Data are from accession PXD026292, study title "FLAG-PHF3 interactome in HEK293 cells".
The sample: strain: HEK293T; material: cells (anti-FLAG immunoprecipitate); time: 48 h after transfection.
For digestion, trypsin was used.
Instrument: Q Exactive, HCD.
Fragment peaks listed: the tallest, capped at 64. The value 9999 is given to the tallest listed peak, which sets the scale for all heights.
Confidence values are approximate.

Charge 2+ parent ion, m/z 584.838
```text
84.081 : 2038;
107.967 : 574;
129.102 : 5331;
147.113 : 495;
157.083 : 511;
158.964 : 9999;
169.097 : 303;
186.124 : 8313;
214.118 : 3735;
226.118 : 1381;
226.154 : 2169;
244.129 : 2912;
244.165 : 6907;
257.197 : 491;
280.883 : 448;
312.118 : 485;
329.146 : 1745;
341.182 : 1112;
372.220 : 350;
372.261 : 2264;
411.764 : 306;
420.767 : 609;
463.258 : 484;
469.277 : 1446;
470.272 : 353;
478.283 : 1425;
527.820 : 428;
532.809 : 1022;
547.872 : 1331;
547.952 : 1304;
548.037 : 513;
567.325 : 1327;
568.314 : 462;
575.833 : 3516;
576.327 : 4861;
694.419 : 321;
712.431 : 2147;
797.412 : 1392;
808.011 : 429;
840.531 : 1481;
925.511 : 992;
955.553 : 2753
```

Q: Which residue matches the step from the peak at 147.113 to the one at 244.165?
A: Difference 97.052, in line with proline (P) (residue mass 97.053).

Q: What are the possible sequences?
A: NVDKKPDKPK
Chance of being right: 99%

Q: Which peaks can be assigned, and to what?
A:
immonium K-NH3: 84.081
y1-H2O: 129.102
y1: 147.113
a2: 186.124
b2: 214.118
y2-H2O: 226.154
int(DK): 244.129
y2: 244.165
int(KK): 257.197
b3-NH3: 312.118
b3: 329.146
int(KPD): 341.182
y3: 372.261
y7-H2O++: 411.764
y7++: 420.767
b8++: 463.258
y4-H2O: 469.277
y8++: 478.283
y9++: 527.820
b5-H2O: 567.325
b5-NH3: 568.314
precursor-H2O++: 575.833
precursor-NH3++: 576.327
y6-H2O: 694.419
y6: 712.431
b7: 797.412
y7: 840.531
b8: 925.511
y8: 955.553

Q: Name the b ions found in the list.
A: b2, b3, b7 and b8.

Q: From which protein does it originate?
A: PHD finger protein 3 (PHF3, Q92576), residues 1991 to 2000.

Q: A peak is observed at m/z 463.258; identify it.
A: m/z 463.258 is assigned as b8++, that is, the first 8 residues (NVDKKPDK), charge 2+.

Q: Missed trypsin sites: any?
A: Yes: after K4 (1 in all).